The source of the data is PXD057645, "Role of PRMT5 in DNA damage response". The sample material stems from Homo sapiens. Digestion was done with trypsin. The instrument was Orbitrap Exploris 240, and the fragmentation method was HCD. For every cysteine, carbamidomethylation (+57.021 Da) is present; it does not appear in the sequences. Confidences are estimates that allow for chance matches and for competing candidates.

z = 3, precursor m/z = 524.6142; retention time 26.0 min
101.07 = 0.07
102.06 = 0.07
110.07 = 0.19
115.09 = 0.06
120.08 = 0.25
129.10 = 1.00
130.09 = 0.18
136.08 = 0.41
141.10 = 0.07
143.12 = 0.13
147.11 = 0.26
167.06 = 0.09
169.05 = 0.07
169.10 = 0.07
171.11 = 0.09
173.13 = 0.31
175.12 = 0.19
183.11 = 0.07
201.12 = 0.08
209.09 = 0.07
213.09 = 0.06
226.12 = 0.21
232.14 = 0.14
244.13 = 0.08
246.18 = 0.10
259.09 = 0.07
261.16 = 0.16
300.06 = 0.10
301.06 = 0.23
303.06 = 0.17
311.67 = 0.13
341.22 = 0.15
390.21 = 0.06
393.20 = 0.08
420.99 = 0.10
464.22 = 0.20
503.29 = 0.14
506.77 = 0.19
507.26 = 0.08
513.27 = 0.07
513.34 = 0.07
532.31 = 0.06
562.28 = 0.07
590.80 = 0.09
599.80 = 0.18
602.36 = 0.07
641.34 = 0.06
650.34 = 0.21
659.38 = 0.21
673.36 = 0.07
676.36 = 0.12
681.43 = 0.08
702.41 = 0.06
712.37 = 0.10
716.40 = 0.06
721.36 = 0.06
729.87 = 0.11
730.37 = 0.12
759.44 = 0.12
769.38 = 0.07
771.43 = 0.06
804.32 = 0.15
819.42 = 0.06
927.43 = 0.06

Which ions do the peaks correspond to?
147.11 -> y1+ +K, 261.16 -> y2+ +N, 532.31 -> y5+ +TGL, 702.41 -> y7+ +GL, 759.44 -> y8+ +G, 729.87 -> y13++, 513.27 -> b4+, 650.34 -> b5+ +H, 927.43 -> b8+ +YGG, 464.22 -> b8++, 599.80 -> b11++ +LTG, 129.10 -> y1-H2O+, 130.09 -> y1-NH3+, 244.13 -> y2-NH3+, 721.36 -> y13-NH3++, 562.28 -> b10-H2O++, 590.80 -> b11-H2O++, 102.06 -> immonium E, 110.07 -> immonium H, 136.08 -> immonium Y, 730.37 -> y13++ 13C

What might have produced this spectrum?
LNERHYGGLTGLNK (0.99)

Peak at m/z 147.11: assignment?
m/z 147.11: y1+, the last residue (K), charge 1+.

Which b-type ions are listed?
b4, b5, b8 and b11.